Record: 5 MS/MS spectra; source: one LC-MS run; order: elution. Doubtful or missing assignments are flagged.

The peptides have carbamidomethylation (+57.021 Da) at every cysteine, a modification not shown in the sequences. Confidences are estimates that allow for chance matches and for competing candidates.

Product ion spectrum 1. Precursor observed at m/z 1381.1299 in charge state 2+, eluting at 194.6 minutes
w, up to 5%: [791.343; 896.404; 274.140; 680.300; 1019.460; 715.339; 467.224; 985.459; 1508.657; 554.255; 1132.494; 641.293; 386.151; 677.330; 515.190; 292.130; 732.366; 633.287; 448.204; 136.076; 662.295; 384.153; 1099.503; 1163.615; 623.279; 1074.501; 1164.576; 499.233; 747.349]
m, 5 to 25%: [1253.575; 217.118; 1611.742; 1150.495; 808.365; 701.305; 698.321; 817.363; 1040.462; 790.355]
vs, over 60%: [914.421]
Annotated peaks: 217.118 = y2, 274.140 = y3, 448.204 = y5, 633.287 = y8, 817.363 = y10, 914.421 = y11, 985.459 = y12, 1099.503 = y14, 1253.575 = y16, 1611.742 = y20, 677.330 = b7, 808.365 = b8, 1019.460 = b11, 1150.495 = b12, 1508.657 = b16, 896.404 = y11-H2O, 790.355 = b8-H2O, 791.343 = b8-NH3, 1132.494 = b12-H2O, 292.130 = int. YQ, 467.224 = int. PPSGGA, 136.076 = imm(Y)
Likeliest peptide: LYQSAGGMPGGMPGGFPGGGAPPSGGASSGPT
Chance of being right: 0.90
Other candidates: none in contention
Precursor mass error: +6.5 ppm

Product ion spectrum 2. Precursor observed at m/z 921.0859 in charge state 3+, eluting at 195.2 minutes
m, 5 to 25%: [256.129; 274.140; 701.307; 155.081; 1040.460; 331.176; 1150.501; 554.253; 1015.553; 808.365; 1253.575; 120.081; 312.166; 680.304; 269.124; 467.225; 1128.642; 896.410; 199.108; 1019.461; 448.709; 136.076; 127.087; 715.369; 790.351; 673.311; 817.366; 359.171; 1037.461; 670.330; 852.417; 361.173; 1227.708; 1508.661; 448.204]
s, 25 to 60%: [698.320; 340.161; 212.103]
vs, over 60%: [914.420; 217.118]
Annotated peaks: 217.118 = y2, 274.140 = y3, 361.173 = y4, 448.204 = y5, 817.366 = y10, 914.420 = y11, 1253.575 = y16, 808.365 = b8, 1019.461 = b11, 1150.501 = b12, 1508.661 = b16, 199.108 = y2-H2O, 256.129 = y3-H2O, 896.410 = y11-H2O, 790.351 = b8-H2O, 127.087 = int. PG-CO, 155.081 = int. PG, 212.103 = int. PGG, 269.124 = int. PGGG, 340.161 = int. PGGGA, 359.171 = int. PGGF, 467.225 = int. PPSGGA, 120.081 = imm(F), 136.076 = imm(Y)
Likeliest peptide: LYQSAGGMPGGMPGGFPGGGAPPSGGASSGPT
Chance of being right: 0.90
Other candidates: none in contention
Precursor mass error: +3.1 ppm

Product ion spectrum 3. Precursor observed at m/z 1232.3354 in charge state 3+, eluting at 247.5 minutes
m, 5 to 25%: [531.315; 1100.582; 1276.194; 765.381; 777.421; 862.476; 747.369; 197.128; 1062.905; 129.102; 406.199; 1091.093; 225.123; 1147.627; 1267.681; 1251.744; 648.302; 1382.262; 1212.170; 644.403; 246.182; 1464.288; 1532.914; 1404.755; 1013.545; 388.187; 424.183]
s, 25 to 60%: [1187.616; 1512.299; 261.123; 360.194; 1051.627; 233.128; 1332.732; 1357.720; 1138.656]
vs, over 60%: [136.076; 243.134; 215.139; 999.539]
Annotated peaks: 246.182 = y2, 531.315 = y5, 644.403 = y6, 999.539 = y9, 1100.582 = y10, 1187.616 = y11, 1357.720 = y13, 1091.093 = y20++, 1147.627 = y21++, 1212.170 = y22++, 1276.194 = y23++, 1332.732 = y24++, 1382.262 = y25++, 1512.299 = y27++, 1267.681 = y23-NH3++, 197.128 = int. TL-H2O, 215.139 = int. TL, 225.123 = int. EI-H2O, 233.128 = int. YP-CO, 243.134 = int. EI, 261.123 = int. YP, 360.194 = int. PYV, 388.187 = int. EIY-H2O, 406.199 = int. EIY, 136.076 = imm(Y)
Likeliest peptide: HKEIYPYVIQELRPTLNELGISTPEELGLDKV picked at isotope +1
Chance of being right: 0.90
Other candidates: none in contention

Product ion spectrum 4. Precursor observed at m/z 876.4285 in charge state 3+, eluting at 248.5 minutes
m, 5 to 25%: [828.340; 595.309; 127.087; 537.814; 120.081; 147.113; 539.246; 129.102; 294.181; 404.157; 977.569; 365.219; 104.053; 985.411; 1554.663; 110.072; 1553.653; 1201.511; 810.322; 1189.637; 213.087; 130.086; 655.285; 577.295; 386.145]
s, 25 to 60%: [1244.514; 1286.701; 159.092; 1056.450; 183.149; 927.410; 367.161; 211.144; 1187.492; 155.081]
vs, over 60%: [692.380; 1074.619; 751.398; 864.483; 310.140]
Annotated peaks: 147.113 = y1, 294.181 = y2, 365.219 = y3, 595.309 = y5, 751.398 = y7, 864.483 = y8, 977.569 = y9, 1074.619 = y10, 537.814 = y10++, 1189.637 = y11, 1286.701 = y12, 692.380 = y13++, 404.157 = b3, 828.340 = b6, 927.410 = b7, 1056.450 = b8, 1187.492 = b9, 1244.514 = b10, 1553.653 = b13, 129.102 = y1-H2O, 130.086 = y1-NH3, 577.295 = y5-H2O, 386.145 = b3-H2O, 127.087 = int. GP-CO, 155.081 = int. GP, 183.149 = int. PI-CO, 211.144 = int. PI, 213.087 = int. PD, 310.140 = int. PPD, 367.161 = int. GPPD, 104.053 = imm(M), 110.072 = imm(H), 120.081 = imm(F), 159.092 = imm(W), 1554.663 = b13 iso1
Likeliest peptide: [Carbamyl]-SSWWTHVEMGPPDPILGVTEAFK
Chance of being right: 0.99
Other candidates: none in contention
Precursor mass error: +4.2 ppm

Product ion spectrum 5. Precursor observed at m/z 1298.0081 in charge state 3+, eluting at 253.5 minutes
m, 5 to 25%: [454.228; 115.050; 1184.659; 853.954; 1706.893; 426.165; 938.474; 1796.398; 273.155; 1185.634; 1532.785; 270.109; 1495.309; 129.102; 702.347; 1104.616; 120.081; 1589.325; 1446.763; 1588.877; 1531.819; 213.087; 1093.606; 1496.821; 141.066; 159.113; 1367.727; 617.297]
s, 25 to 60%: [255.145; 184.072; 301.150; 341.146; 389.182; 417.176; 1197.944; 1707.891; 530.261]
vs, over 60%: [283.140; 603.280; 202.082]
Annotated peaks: 603.280 = y5, 702.347 = y6, 938.474 = y8, 1706.893 = y15, 853.954 = y15++, 1531.819 = y28++, 115.050 = b1, 202.082 = b2, 301.150 = b3, 184.072 = b2-H2O, 283.140 = b3-H2O, 273.155 = a3, 213.087 = int. PD, 270.109 = int. PDG, 341.146 = int. PDQ, 389.182 = int. PQY, 417.176 = int. PDGF, 454.228 = int. PDQL, 530.261 = int. PDGFL, 617.297 = int. PDGFLS, 120.081 = imm(F), 1707.891 = y15 iso1
Likeliest peptide: [Carbamyl]-ASVPDGFLSELTQQLAQATGKPPQYIAVHVVPDQLM
Chance of being right: 0.60
Other candidates: none in contention

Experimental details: Sample species: Homo sapiens. Conditions of this sample: material: cell line; strain: SNU119. Dissociation method: HCD.